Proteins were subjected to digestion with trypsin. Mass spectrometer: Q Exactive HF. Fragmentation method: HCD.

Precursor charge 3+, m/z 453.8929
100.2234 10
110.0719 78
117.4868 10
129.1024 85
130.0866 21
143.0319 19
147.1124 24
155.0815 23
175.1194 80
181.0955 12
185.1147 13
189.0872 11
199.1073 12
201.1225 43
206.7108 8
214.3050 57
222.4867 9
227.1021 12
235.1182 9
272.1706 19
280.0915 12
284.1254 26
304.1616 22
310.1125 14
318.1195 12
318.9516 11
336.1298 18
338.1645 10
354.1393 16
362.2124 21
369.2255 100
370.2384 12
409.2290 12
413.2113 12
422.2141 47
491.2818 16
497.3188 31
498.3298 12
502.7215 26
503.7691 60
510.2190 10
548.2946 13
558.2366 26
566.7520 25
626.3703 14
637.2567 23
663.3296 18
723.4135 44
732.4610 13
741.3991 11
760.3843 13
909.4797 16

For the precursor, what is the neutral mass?
A neutral mass of 1358.657 Da follows from (m/z − 1.00728) × 3.

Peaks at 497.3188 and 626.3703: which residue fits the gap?
Difference 129.0515, in line with glutamate (E) (residue mass 129.0426).

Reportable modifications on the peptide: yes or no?
No modification to report.

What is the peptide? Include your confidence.
  DTHPGEPEKPPR, very high, 99%

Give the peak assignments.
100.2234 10 ?
110.0719 78 H immonium
117.4868 10 ?
129.1024 85 ?
130.0866 21 ?
143.0319 19 ?
147.1124 24 ?
155.0815 23 int PG
175.1194 80 y1
181.0955 12 ?
185.1147 13 y3^2
189.0872 11 a2
199.1073 12 int EP-CO
201.1225 43 ?
206.7108 8 ?
214.3050 57 ?
222.4867 9 ?
227.1021 12 int EP
235.1182 9 int HP
272.1706 19 y2
280.0915 12 ?
284.1254 26 int PGE
304.1616 22 ?
310.1125 14 ?
318.1195 12 ?
318.9516 11 ?
336.1298 18 b3-H2O
338.1645 10 ?
354.1393 16 b3
362.2124 21 y6^2
369.2255 100 y3
370.2384 12 ?
409.2290 12 ?
413.2113 12 ?
422.2141 47 ?
491.2818 16 ?
497.3188 31 y4
498.3298 12 ?
502.7215 26 ?
503.7691 60 y9^2
510.2190 10 int PGEPE
548.2946 13 ?
558.2366 26 ?
566.7520 25 ?
626.3703 14 y5
637.2567 23 b6
663.3296 18 ?
723.4135 44 y6
732.4610 13 ?
741.3991 11 ?
760.3843 13 ?
909.4797 16 y8

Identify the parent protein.
Myelin expression factor 2 (Myef2, Q8C854, Mus musculus), residues 26 to 37.

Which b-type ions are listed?
b3 and b6.

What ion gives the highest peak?
It is y3 at m/z 369.2255: the last 3 residues (PPR), charge 1+.

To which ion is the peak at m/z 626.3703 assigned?
At m/z 626.3703 the ion is y5, which denotes the last 5 residues (EKPPR), charge 1+.